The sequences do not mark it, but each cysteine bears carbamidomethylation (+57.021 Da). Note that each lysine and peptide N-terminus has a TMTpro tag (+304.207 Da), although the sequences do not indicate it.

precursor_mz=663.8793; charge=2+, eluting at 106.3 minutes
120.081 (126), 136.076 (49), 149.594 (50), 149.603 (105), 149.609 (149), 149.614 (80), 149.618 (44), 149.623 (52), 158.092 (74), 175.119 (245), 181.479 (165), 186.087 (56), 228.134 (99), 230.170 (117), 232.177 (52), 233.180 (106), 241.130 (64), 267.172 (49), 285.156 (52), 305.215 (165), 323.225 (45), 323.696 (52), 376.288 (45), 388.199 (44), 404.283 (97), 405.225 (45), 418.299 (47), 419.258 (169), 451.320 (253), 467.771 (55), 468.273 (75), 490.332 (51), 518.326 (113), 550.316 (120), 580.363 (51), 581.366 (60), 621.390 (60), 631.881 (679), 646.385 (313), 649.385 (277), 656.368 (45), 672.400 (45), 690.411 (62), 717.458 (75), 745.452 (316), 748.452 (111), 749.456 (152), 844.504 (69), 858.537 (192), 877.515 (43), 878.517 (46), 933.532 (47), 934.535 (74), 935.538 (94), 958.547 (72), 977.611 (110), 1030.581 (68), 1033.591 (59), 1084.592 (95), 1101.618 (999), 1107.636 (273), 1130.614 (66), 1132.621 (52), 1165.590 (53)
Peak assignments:
175.119  y1 +R
405.225  y6^2
419.258  b1 +N
518.326  b2 +V
646.385  b3 +Q
745.452  b4 +V
858.537  b5 +L
158.092  y1-NH3
844.504  y7-CH4SO
490.332  a2
717.458  a4
631.881  precursor-CH4SO^2
120.081  imm F
305.215  intact tag
ID: NVQVLFM[+15.9949]R
Estimated confidence: 99%
Lower-ranked matches: n/a
PTMs: oxidation on M7
Chemical formula: C53[13C]7H100N14[15N]2O15S
Theoretical neutral mass: 1325.7450 Da
Precursor error: -0.7 ppm
Backbone bonds with an ion: 6 of 7
Taxon: Mus musculus
Neutral mass: 1325.744 Da

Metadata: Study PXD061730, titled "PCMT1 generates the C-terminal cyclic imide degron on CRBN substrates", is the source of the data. The study covers Homo sapiens and Mus musculus. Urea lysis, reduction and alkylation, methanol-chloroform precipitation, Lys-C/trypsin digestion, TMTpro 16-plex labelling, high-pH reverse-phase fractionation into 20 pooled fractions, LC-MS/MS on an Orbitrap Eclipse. Sample conditions: run type: fraction series; material: hippocampus; tmt channels: wild type and Crbn knockout mice (4 each); fraction: 10. Proteolysis: trypsin. Instrument used: Orbitrap Eclipse. Fragmentation used: HCD.